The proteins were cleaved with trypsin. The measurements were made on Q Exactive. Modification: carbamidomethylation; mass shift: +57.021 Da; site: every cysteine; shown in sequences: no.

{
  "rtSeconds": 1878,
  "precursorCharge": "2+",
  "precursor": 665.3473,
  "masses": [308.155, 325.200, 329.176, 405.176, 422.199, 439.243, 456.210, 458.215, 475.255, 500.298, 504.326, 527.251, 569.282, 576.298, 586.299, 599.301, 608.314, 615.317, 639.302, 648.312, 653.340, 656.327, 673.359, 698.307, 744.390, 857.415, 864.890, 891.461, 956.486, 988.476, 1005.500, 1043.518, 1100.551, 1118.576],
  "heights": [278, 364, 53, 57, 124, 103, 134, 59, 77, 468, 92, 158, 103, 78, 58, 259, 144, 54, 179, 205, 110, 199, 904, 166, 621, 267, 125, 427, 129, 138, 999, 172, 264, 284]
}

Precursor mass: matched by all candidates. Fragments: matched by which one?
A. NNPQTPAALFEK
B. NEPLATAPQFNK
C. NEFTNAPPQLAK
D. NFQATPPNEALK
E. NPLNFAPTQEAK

The answer is E, NPLNFAPTQEAK. b and y ion matches: 1 for A, 1 for B, 1 for C, 1 for D and 9 for E.

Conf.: confident
Fragment assignments: y4 at 475.26, y5 +T at 576.30, y6 +P at 673.36, y7 +A at 744.39, y8 +F at 891.46, y9 +N at 1005.50, y10 +L at 1118.58, y11++ +P at 608.31, b5 at 586.30, y3-H2O at 329.18, y4-NH3 at 458.22, y9-NH3 at 988.48, b3-NH3 at 308.16, b4-NH3 at 422.20, b5-NH3 at 569.28, p-H2O++ at 656.33, int PTQE at 456.21